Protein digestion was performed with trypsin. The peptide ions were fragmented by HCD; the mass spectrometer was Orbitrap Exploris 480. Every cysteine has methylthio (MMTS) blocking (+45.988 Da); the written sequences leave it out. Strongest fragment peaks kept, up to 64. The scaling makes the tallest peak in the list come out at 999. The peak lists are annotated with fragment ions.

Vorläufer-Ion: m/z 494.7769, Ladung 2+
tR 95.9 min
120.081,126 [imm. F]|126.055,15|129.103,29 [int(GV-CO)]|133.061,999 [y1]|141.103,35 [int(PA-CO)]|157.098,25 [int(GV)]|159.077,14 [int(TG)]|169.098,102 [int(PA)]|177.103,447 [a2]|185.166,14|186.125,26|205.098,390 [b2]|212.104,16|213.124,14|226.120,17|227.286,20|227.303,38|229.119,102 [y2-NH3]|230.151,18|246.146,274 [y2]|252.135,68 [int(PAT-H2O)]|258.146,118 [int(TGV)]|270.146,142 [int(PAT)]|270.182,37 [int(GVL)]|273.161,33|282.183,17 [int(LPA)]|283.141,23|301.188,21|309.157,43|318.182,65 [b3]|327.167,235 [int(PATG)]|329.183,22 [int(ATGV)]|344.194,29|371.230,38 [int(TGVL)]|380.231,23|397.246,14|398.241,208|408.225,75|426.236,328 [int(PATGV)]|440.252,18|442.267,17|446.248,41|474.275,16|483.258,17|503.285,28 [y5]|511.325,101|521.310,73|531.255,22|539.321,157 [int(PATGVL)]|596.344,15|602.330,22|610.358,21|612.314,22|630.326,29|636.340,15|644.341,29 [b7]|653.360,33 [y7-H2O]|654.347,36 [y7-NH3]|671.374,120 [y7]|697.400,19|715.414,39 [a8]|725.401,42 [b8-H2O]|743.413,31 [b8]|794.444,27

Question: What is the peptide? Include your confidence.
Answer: {"GFLPATGVLN": 0.99}

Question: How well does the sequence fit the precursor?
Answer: The m/z should be 494.7767 in theory, so the error is +0.3 ppm.

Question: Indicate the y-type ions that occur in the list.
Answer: y1, y2, y5 and y7.